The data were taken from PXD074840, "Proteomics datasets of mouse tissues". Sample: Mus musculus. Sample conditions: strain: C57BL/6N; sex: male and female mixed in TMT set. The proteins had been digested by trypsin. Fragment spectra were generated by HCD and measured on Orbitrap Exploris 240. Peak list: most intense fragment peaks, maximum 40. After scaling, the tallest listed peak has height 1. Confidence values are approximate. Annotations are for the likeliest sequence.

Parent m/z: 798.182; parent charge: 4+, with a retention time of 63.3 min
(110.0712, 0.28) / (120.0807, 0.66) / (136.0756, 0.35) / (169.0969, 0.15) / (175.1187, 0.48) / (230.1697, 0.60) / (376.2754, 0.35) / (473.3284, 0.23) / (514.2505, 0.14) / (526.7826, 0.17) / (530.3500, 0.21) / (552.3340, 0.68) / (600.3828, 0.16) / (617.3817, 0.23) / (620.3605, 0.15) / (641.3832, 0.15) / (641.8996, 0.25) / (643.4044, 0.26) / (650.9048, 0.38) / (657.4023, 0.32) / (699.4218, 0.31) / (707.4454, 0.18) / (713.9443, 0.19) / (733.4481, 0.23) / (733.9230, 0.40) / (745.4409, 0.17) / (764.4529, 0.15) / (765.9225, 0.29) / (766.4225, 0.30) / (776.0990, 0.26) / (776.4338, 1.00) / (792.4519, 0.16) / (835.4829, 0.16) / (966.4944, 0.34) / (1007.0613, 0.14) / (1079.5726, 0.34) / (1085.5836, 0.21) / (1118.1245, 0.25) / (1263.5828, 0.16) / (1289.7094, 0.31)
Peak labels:
tag ion	230.1697
y1	175.1187
b8++	650.9048
Imm-Y	136.0756
b8-H2O++	641.8996
b9++	707.4454
y11	1263.5828
b7++	600.3828
Top hit: [TMT6plex]-YK[TMT6plex]PAPLATLPSTLDPAEYDVSPETR
How sure: weak